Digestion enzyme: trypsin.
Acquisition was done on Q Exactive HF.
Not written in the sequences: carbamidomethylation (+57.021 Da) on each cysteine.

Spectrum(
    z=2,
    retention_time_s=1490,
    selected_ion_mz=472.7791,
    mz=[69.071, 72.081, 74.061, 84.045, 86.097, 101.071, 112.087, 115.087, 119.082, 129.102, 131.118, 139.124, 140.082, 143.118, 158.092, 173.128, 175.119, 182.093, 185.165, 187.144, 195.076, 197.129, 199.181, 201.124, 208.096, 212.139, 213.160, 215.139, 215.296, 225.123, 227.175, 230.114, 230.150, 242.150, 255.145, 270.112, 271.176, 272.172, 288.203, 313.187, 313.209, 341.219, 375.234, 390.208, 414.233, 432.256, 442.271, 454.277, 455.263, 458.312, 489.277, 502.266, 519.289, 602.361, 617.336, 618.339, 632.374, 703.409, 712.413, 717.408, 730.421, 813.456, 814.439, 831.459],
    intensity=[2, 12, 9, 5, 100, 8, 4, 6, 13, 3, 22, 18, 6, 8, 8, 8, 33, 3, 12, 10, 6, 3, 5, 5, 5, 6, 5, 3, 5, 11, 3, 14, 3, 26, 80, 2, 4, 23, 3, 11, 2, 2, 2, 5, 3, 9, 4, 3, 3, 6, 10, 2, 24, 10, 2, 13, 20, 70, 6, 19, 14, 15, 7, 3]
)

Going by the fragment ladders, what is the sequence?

Precursor neutral mass is 943.544 Da (m/z 472.7791, charge state 2+).

y ions read from the C-terminal end; the starting point is water plus a proton (19.018):
y1 175.119: +156.101 = R
y2 288.203: +113.084 = L/I
y3 375.234: +87.031 = S
y4 432.256: +57.022 = G
y5 519.289: +87.033 = S
y6 632.374: +113.085 = L/I
y7 703.409: +71.035 = A
The gap from the last y ion to the whole peptide (MH+) is 241.14, which corresponds to possibly L/I + Q

b ladder from the N-terminus, baseline proton = 1.007:
b2 242.150: +241.143 = possibly L/I + Q
b3 313.187: +71.037 = A

That gives (241.143 Da)ALSGSLR; these steps do not settle the rest. Any L could be I.

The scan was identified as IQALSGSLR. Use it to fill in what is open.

241.143 = IQ (calculated 241.143)
Total: 943.545 Da calculated, 943.544 Da from the precursor.

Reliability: firm
Annotated peaks:
mz,ion
84.045,Q-NH3 immonium
86.097,L/I immonium
101.071,Q immonium
112.087,R-NH3 immonium
158.092,y1-NH3
173.128,internal LS-CO
175.119,y1
201.124,internal LS
225.123,b2-NH3
242.150,b2
271.176,y2-NH3
288.203,y2
313.187,b3
375.234,y3
432.256,y4
502.266,y5-NH3
519.289,y5
632.374,y6
703.409,y7
813.456,y8-H2O
814.439,y8-NH3
Apparently also in the isolation window: VLQIVTNR, charge 2, m/z 471.79; its peaks: b2 213.160, b3 341.219, y3 390.208, y4 489.277, y5 602.361, y6 730.421